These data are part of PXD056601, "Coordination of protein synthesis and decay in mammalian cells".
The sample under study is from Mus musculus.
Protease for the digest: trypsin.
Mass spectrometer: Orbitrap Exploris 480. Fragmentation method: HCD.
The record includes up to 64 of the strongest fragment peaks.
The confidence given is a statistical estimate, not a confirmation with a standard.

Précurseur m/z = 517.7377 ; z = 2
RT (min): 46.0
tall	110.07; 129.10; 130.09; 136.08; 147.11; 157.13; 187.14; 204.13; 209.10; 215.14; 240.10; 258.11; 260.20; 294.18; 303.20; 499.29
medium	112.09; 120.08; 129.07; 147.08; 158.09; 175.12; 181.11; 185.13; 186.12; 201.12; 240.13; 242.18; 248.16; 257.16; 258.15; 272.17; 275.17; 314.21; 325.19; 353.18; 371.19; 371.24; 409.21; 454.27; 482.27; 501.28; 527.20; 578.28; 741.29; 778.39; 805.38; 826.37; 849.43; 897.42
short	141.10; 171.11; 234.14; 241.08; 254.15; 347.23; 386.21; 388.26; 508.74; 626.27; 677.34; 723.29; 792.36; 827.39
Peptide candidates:
* HAGTC(+57.02)VDFK (0.99)
Monoisotopic mass: 1033.4651 Da | Precursor error: -4.1 ppm | Share of listed intensity explained: 33% | Backbone bonds with an ion: 6 of 8 | Species: Mus musculus | Observed mass: 1033.461 Da
Ion assignments:
147.11  y(1)
294.18  y(2)
409.21  y(3)
826.37  y(7)
897.42  y(8)
209.10  b(2)
527.20  b(5)
626.27  b(6)
741.29  b(7)
129.10  y(1)-H2O
130.09  y(1)-NH3
723.29  b(7)-H2O
181.11  a(2)
110.07  H immonium
120.08  F immonium